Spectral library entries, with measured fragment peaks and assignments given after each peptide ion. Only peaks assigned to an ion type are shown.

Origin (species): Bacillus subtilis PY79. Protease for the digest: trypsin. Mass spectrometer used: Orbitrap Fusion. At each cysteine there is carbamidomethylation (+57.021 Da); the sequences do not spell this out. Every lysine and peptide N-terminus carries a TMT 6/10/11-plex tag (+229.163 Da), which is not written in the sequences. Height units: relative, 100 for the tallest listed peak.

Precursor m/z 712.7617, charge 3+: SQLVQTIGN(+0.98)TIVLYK
(101.071,4) (immonium Q)
(136.076,5) (immonium Y)
(185.165,9) (internal LV-CO)
(187.145,8) (internal TI-CO)
(213.160,4) (internal LV)
(215.140,3) (internal TI)
(230.171,40) (cleaved tag)
(317.203,4) (b1)
(376.277,54) (y1)
(387.189,3) (internal TIGN(+0.98))
(445.262,33) (b2)
(530.352,13) (a3)
(539.341,70) (y2)
(558.347,85) (b3)
(629.420,8) (a4)
(652.425,66) (y3)
(657.416,100) (b4)
(751.494,50) (y4)
(757.480,5) (a5)
(785.475,60) (b5)
(858.526,7) (a6)
(864.579,18) (y5)
(868.512,58) (b6-H2O)
(886.522,58) (b6)
(965.626,6) (y6)
(981.593,7) (b7-H2O)
(999.606,9) (b7)
(1056.626,8) (b8)
(1080.650,3) (y7)
(1137.673,20) (y8)
(1254.693,9) (b10-H2O)
Reliability: confident

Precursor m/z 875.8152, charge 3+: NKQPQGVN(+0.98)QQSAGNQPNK
(230.170,52) (cleaved tag)
(243.109,3) (internal NQ)
(283.140,4) (internal PQG)
(344.214,6) (b1)
(351.240,8) (b2++)
(376.276,26) (y1)
(463.797,4) (b4++)
(472.309,7) (y2-H2O)
(490.319,16) (y2)
(587.373,100) (y3)
(673.478,6) (a2)
(697.424,3) (y4-H2O)
(698.406,16) (y4-NH3)
(701.473,15) (b2)
(715.431,7) (y4)
(801.537,42) (a3)
(812.447,4) (y5-NH3)
(825.955,5) (b11-H2O++)
(829.531,69) (b3)
(834.958,4) (b11++)
(886.496,19) (y6)
(956.007,3) (b14++)
(957.532,13) (y7)
(1027.545,4) (y8-NH3)
(1044.566,15) (y8)
(1054.641,46) (b5)
(1111.665,57) (b6)
(1172.628,5) (y9)
(1182.740,7) (a7)
(1210.730,30) (b7)
(1283.659,3) (y10-NH3)
(1300.687,6) (y10)
(1308.733,18) (b8-NH3)
(1325.760,93) (b8)
(1453.821,15) (b9)
(1581.879,14) (b10)
Reliability: confident